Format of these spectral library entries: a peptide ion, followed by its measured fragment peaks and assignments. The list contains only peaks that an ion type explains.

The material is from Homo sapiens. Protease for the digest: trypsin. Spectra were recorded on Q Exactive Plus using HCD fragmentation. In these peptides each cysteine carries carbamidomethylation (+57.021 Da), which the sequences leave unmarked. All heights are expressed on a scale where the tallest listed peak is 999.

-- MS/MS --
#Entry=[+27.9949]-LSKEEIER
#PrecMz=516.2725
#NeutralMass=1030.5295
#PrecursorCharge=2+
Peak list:
890.45  33 "y7"
803.42  233 "y6"
786.40  31 "y6-NH3"
675.33  999 "y5"
657.32  149 "y5-H2O"
615.30  42 "b5"
546.29  404 "y4"
528.28  61 "y4-H2O"
507.27  147 "p-H2O²⁺"
486.26  60 "b4"
468.24  70 "b4-H2O"
445.73  65 "y7²⁺"
436.73  33 "y7-H2O²⁺"
417.25  187 "y3"
402.22  139 "y6²⁺"
400.22  23 "y3-NH3"
393.70  92 "y6-NH3²⁺"
339.20  138 "b3-H2O"
304.16  86 "y2"
287.13  51 "y2-NH3"
259.09  21 "internal-EE"
243.13  26 "internal-EI"
229.12  21 "b2"
216.13  141 "internal-SK"
215.14  23 "internal-EI-CO"
211.11  160 "b2-H2O"
201.12  39 "a2"
198.12  59 "internal-SK-H2O"
175.12  350 "y1"
158.09  48 "y1-NH3"
114.09  22 "a1"
112.09  31 "Imm-R-NH3"
102.06  51 "Imm-E"
Estimated probability: 0.90

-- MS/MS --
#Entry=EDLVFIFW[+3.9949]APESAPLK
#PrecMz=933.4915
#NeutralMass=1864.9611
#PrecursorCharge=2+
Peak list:
1409.74  282 "y12"
1149.58  538 "y10"
1002.51  260 "y9"
985.49  207 "y9-NH3"
812.45  528 "y8"
741.42  948 "y7"
604.29  203 "b5"
515.32  253 "y5"
457.23  330 "b4"
439.22  152 "b4-H2O"
428.29  156 "y4"
360.23  172 "internal-LVF"
358.16  999 "b3"
357.25  735 "y3"
340.15  167 "b3-H2O"
261.16  215 "internal-FI"
245.08  719 "b2"
233.16  151 "internal-FI-CO"
229.12  142 "internal-DL"
227.07  189 "b2-H2O"
201.12  117 "internal-DL-CO"
159.09  133 "Imm-W"
147.11  263 "y1"
129.10  313 "y1-H2O"
120.08  650 "Imm-F"
Estimated probability: 0.90